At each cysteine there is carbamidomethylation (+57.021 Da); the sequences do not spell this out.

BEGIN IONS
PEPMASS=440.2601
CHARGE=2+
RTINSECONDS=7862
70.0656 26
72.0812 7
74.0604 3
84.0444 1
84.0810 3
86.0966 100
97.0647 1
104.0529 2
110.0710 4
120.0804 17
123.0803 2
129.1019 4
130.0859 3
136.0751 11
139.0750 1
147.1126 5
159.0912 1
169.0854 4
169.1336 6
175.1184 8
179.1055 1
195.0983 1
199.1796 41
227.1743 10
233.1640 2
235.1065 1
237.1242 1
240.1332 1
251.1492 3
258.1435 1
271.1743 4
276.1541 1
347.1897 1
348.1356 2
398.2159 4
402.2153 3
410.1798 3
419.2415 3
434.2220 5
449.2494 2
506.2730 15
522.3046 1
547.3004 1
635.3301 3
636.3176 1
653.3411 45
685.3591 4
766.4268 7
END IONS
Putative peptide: LLFSMLR (99%)
Calculated mass: 878.5048 Da; Precursor error: +1.0 ppm; Bonds covered: 5 of 6; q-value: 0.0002; From protein: Neurobeachin (Nbea, Q9EPN1); Residues: 187-193; Organism: Mus musculus
Fragment assignments: immonium L/I = 86.10, immonium M = 104.05, immonium F = 120.08, y(1) = 175.12, a(2) = 199.18, b(2) = 227.17, int FS = 235.11, y(2)-NH3 = 271.17, y(3)-NH3 = 402.22, y(3) = 419.24, y(4) = 506.27, y(5)-H2O = 635.33, y(5)-NH3 = 636.32, y(5) = 653.34, y(6) = 766.43

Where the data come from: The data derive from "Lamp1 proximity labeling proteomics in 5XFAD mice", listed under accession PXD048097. Species of origin: Mus musculus. Sample conditions: treatment: proximity labeling with Lamp1 bait. Proteolytic enzyme: trypsin. Peptides were fragmented with HCD and the spectra were recorded on Q Exactive.